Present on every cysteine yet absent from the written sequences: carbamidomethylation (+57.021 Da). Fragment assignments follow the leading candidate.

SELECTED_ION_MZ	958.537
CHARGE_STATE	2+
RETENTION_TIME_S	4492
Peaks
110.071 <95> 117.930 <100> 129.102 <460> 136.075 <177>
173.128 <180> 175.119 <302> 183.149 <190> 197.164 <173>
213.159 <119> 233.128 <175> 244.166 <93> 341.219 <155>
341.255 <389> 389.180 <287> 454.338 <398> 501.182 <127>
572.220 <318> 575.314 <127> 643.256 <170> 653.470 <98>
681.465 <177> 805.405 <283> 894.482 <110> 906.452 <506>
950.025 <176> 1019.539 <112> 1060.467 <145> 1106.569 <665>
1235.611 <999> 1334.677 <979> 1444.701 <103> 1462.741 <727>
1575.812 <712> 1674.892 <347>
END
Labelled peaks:
y1 +R	175.119
y5	575.314
y7 +TE	805.405
y8 +T	906.452
y9 +L	1019.539
y10 +S	1106.569
y11 +E	1235.611
y12 +V	1334.677
y13 +Q	1462.741
y14 +L	1575.812
y15 +V	1674.892
b3 +KLV	341.255
b4 +L	454.338
b6 +QV	681.465
a6	653.470
p-NH3^2	950.025
LV internal	213.159
VLQ internal	341.219
Candidate peptides:
  KLVLQVESLTTELSAER (confidence 99%)
Modifications: none | Calculated monoisotopic mass: 1915.0626 Da | Bond coverage: 11 of 16 | Protein match: Myosin-14 (Myh14, Q6URW6) | Location: 1782-1798

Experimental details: Sampled organism(s): Mus musculus. Sample conditions: material: brain lysate; extract: RNA pulldown eluate (biotin elution). Digestion: trypsin. Acquisition was done on Q Exactive HF.